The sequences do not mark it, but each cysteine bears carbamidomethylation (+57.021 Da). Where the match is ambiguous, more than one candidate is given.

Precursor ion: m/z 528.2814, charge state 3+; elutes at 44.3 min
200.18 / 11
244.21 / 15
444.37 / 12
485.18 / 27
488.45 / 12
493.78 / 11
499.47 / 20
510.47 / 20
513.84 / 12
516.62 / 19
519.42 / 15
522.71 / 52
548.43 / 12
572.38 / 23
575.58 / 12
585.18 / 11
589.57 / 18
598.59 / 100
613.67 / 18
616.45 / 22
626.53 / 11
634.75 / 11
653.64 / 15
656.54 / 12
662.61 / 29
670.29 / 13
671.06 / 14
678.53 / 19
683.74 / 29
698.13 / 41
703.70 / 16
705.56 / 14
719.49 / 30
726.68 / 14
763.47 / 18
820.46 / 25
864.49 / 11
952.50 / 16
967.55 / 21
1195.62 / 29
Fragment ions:
y10^2+: 598.59
precursor-H2O^3+: 522.71
y12^2+: 698.13
y6: 719.49
y10: 1195.62
y11^2+: 662.61
b5: 485.18
y7: 820.46
y5: 572.38
b6: 616.45
y8: 967.55
y13^3+: 499.47
y10-H2O^2+: 589.57
b7: 763.47
y2: 244.21
b12^2+: 670.29
y4: 444.37
b8: 864.49
b11^2+: 634.75
Interpretation: STAKPMFTFKEAPK, near certain
Monoisotopic mass: 1581.8225 Da
Error: -0.1 ppm
Explained intensity: 62%
Backbone bonds with an ion: 12 of 13
Protein: Synaptopodin-2 isoform X1 (SYNPO2, A0A6J0SQE1)
Protein positions: 699-712
Precursor neutral mass: 1581.822 Da
Stretches of unproven order: P13-K14

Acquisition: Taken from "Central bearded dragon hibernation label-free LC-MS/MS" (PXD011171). Taxon: Pogona vitticeps. Protease for the digest: trypsin. Run on Orbitrap Fusion Lumos. Fragment tolerance: 0.5 m/z.